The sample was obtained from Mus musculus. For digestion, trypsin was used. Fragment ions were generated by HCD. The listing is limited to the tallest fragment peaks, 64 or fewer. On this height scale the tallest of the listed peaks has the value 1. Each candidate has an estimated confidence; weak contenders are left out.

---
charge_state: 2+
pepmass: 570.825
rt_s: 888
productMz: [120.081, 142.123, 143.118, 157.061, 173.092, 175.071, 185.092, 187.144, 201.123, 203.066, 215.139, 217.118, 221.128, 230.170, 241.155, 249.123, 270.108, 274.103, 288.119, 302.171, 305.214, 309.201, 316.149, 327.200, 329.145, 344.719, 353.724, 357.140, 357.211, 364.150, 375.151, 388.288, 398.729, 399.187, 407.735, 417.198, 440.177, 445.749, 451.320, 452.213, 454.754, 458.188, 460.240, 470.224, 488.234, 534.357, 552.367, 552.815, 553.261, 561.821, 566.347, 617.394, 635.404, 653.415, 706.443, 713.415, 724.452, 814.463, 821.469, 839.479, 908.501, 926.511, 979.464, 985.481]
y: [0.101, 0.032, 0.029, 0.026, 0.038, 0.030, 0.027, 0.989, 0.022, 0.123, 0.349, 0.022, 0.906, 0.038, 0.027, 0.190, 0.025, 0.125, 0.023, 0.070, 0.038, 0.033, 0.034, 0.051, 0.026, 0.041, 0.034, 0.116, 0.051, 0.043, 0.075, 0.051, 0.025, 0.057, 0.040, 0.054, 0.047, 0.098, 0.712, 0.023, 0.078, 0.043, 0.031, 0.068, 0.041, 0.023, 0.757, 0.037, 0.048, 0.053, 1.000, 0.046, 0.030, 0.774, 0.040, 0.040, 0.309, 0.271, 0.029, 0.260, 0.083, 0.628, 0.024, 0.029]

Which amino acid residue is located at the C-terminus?
K (lysine).

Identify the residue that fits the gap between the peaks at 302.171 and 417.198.
The match is aspartate (D): gap 115.027, residue mass 115.027.

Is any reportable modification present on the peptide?
Yes: a TMTpro tag on K8.

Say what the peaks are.
187.144 (a2); 653.415 (y3); 552.367 (y2); 451.320 (y1); 926.511 (y6); 215.139 (b2); 724.452 (y4); 839.479 (y5); 274.103 (internal SDA); 203.066 (internal SD); 908.501 (y6-H2O); 454.754 (y6-H2O 2+); 375.151 (internal SDAT); 302.171 (b3); 470.224 (b5-H2O); 399.187 (b4-H2O); 417.198 (b4); 561.821 (precursor-H2O 2+); 488.234 (b5); 706.443 (y4-H2O); 305.214 (cleaved tag); 173.092 (internal AT); 316.149 (internal LSD); 353.724 (y4-H2O 2+); 460.240 (a5); 175.071 (internal SD-CO); 635.404 (y3-H2O); 821.469 (y5-H2O); 270.108 (internal DAT-H2O); 534.357 (y2-H2O); 288.119 (internal DAT); 201.123 (internal LS)

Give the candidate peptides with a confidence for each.
TLSDATTK[TMTpro]
Probability: 99%
Lower-ranked matches: none

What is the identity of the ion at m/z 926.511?
m/z 926.511 represents y6, namely the last 6 residues (SDATTK), charge 1+.